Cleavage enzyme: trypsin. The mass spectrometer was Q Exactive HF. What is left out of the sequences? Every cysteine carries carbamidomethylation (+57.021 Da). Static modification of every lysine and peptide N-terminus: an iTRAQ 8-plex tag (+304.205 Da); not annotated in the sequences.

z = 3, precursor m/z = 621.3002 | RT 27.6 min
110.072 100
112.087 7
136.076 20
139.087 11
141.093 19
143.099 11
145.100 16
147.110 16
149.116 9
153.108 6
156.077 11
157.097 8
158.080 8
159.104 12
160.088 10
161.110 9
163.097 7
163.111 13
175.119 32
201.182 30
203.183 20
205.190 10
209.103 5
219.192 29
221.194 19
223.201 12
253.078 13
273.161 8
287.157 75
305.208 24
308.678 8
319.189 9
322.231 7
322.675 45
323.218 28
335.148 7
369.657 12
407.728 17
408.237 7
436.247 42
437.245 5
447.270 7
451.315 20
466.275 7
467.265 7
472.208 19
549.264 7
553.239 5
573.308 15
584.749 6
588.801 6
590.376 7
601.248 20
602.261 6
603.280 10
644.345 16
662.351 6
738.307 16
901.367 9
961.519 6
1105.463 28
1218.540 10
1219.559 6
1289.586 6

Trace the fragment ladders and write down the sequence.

The precursor is at m/z 621.3002, its charge is 3+, and its neutral mass is 1860.879 Da.

For the y series, read from the C-terminus and start from water plus a proton (19.018):
y1 175.119: +156.101 = R
y2 335.148: +160.029 = C(+57.02)
y3 472.208: +137.060 = H
y4 601.248: +129.040 = E
y5 738.307: +137.059 = H
y6 901.367: +163.060 = Y
y8 1105.463: +204.096 = a gap (could be F + G, in either order)
y9 1218.540: +113.077 = L/I
y10 1289.586: +71.046 = A
Interval from the last y ion to the full peptide (MH+): 572.30 = a gap (could be H + M, after taking off the terminal +304.21, in either order)

b-ion series, N-terminus onward, starting at 1.007 (a proton):
b1 436.247: +435.240 = M with the terminal +304.21
b2 573.308: +137.061 = H
b3 644.345: +71.037 = A
b? 961.519: +317.174 = a stretch that the mass alone does not identify

Partial sequence: MHAL{204.096}YHEHCR. Any L could be I.

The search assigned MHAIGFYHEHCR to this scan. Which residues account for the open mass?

- GF: calculated 204.090, observed 204.096
Its calculated mass is 1860.882 Da, and the precursor gives 1860.879.

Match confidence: 99%
Explained peaks:
* 110.072 = imm H
* 287.157 = b2++
* 322.675 = b3++
* 436.247 = b1
* 175.119 = y1
* 1105.463 = y8
* 601.248 = y4
* 136.076 = imm Y
* 472.208 = y3
* 407.728 = b5++
* 738.307 = y5
* 644.345 = b3
* 573.308 = b2
* 369.657 = y5++
* 1218.540 = y9
* 901.367 = y6
* 335.148 = y2
* 112.087 = imm R-NH3
* 961.519 = b6
* 1289.586 = y10
* 209.103 = int HA
* 553.239 = y8++